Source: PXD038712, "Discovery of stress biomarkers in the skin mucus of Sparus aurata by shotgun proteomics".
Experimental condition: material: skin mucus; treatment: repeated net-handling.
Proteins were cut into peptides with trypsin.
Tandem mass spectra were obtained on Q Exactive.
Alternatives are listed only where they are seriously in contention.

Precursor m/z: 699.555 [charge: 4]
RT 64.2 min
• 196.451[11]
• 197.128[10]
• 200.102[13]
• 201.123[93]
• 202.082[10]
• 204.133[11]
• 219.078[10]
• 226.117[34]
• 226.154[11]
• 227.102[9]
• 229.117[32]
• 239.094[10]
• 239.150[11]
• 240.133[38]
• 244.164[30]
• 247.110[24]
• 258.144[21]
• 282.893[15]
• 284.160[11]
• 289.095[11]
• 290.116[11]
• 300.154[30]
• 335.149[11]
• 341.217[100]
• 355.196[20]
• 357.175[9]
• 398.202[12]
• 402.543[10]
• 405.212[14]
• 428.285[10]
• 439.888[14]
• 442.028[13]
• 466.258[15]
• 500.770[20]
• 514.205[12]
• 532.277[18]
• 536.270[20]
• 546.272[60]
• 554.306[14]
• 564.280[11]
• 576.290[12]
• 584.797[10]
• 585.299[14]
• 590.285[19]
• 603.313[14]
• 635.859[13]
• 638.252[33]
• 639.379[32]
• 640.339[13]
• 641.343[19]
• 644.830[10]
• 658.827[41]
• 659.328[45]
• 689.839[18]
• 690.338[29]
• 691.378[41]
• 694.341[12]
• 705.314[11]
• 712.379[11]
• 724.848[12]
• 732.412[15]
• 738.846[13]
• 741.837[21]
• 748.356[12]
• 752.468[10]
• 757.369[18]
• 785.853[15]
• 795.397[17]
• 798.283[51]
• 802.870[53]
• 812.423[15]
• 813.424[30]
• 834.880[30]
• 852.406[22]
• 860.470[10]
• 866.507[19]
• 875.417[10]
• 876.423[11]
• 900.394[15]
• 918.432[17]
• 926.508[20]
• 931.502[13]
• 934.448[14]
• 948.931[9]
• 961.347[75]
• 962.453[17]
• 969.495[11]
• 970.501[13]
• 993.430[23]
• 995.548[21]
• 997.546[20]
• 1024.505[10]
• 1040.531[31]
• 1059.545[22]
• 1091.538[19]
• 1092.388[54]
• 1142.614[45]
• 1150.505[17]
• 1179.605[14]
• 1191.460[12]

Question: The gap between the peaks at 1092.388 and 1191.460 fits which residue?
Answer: The step is 99.072; valine (V) has residue mass 99.068 and matches it.

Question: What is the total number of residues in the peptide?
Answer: A total of 22 residues.

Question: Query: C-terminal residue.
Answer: R = arginine.

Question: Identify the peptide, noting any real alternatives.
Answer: VRPELHQAC(cam)PQC(cam)QVMYC(cam)SSEC(cam)R
Estimated probability: 0.99
Not ruled out: none

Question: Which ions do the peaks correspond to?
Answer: 239.150 b2-17; 335.149 y2; 466.258 b8^2+; 514.205 internal-PQC(cam)Q; 546.272 b9^2+; 638.252 y5; 658.827 b11^2+; 659.328 b11^2+ isotope; 732.412 b6; 738.846 b12^2+; 798.283 y6; 802.870 b13^2+; 852.406 b14^2+; 860.470 b7; 931.502 b8; 961.347 y7; 1091.538 b9; 1092.388 y8; 1191.460 y9

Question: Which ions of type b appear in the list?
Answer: b6, b7, b8, b9, b11, b12, b13 and b14.

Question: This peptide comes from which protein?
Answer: Protein-lysine N-trimethyltransferase SMYD5 (SMYD5, A0A671WVI6), residues 102 to 123.

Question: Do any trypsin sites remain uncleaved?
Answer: It has none.